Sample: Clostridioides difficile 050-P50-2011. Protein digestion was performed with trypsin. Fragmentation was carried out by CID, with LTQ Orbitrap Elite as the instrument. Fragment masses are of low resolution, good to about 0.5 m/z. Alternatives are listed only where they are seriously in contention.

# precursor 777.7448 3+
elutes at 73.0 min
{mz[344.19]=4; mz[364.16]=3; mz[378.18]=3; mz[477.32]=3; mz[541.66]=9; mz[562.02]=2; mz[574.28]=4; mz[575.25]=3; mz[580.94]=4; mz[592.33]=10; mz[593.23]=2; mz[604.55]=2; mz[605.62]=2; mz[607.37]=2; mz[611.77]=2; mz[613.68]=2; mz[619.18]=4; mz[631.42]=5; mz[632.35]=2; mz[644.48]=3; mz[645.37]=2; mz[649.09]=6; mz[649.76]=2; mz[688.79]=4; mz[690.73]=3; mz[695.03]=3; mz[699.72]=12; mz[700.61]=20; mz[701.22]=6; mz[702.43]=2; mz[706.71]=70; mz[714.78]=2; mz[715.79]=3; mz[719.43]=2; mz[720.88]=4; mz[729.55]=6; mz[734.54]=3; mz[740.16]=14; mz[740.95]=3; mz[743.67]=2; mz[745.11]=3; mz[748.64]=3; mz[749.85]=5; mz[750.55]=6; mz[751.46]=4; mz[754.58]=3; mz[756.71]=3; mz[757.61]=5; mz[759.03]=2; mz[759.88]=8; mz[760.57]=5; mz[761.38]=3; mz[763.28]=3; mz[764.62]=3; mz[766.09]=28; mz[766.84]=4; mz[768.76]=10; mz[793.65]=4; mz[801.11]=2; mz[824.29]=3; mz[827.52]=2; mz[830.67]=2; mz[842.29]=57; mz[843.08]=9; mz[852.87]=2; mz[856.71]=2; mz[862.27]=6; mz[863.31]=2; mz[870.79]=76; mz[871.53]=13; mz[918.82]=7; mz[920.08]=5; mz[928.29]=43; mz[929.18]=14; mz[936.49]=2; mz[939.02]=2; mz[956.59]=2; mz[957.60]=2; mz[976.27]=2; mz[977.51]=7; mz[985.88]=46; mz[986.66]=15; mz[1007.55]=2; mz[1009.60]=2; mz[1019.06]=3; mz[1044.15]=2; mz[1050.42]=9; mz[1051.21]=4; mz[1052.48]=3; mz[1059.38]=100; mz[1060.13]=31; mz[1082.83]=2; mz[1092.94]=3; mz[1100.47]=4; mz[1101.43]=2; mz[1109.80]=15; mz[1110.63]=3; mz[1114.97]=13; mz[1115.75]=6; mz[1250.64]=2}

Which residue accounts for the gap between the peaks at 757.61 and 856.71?
It works out to 99.10, which fits valine (V) (residue mass 99.07).

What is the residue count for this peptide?
It has 21 residues.

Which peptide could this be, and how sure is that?
LTFDDGPSTTNTPQVLDILKR - high, 99%

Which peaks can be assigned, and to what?
644.48: y5+, 757.61: y6+, 856.71: y7+, 541.66: y9++, 699.72: y12++, 842.29: y15++, 870.79: y16++, 928.29: y17++, 985.88: y18++, 1059.38: y19++, 706.71: y19+++, 1109.80: y20++, 740.16: y20+++, 477.32: b4+, 592.33: b5+, 1250.64: b12+, 700.61: y19-H2O+++, 574.28: b5-H2O+, 1050.42: y19-H2O++ or y19-NH3++, 593.23: b5+ M+1